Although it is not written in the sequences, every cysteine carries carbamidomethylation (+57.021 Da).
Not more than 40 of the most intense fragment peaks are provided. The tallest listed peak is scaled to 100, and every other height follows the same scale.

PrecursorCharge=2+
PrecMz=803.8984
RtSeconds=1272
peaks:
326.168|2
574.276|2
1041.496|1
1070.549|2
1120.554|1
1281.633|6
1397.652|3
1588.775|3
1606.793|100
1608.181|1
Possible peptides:
1. PIDPNPNSVVSPADGK, 0.90
Chemical formula: C69H111N19O25
Calculated monoisotopic mass: 1605.7999 Da
Precursor mass error: -10.9 ppm
Share of listed intensity explained: 92%
Bond coverage: 3 of 15
From protein: Phosphatidylserine decarboxylase proenzyme 1, mitochondrial (PSD1, A0A9W4UL96)
Position in protein: 195-210
Species: Periconia digitata
Precursor neutral mass: 1605.782 Da
Explained peaks:
m/z 1606.793: precursor
m/z 1281.633: y13
m/z 574.276: y6
m/z 326.168: b3
m/z 1120.554: b11

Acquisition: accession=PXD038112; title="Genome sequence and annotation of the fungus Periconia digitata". The specimen is from Periconia digitata. The sample: strain: Y3 (CNCM I-4278); material: mycelium. Proteolytic enzyme: trypsin. Mass spectrometer used: timsTOF Pro.